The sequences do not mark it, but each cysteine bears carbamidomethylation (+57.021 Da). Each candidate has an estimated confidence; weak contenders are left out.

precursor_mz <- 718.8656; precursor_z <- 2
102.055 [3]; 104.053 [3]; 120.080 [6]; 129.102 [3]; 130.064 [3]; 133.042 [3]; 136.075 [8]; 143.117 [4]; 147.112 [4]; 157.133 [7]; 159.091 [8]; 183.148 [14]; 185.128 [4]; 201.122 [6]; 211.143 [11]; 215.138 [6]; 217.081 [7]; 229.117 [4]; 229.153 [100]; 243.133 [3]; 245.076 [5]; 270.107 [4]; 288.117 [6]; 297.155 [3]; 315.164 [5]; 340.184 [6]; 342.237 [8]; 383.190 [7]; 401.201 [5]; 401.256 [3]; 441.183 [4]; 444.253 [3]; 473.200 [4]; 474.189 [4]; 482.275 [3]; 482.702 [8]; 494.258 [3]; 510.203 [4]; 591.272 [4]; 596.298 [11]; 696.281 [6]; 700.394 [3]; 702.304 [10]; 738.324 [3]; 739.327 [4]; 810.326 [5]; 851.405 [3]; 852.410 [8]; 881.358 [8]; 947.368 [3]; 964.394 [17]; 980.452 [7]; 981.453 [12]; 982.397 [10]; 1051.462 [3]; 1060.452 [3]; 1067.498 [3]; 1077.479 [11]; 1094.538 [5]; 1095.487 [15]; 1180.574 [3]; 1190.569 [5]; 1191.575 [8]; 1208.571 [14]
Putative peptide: SHGNNWNATILPL (confidence 99%)
Molecular formula: C64H97N19O19
Theoretical neutral mass: 1435.7208 Da
Mass error: -2.9 ppm
Matched intensity: 52%
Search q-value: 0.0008
Neutral mass: 1435.717 Da
Peptide ends: one end was not made by the enzyme
Peak assignments:
y2	229.153
b9-H2O	964.394
b10	1095.487
b11	1208.571
y2-H2O	211.143
b10-H2O	1077.479
b9	982.397
y3	342.237
W immonium	159.091
b8	881.358
b9-H2O++	482.702
b6	696.281
int TI	215.138
b7	810.326
b11-H2O	1190.569
b8++	441.183
b5	510.203
a11	1180.574
a10	1067.498

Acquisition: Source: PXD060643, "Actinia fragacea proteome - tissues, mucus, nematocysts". The sample under study is from Actinia fragacea. Conditions of this sample: extract: SDT buffer protein extract, trypsin digest. Protein digestion was performed with trypsin. Mass spectrometer Q Exactive HF, fragmentation HCD.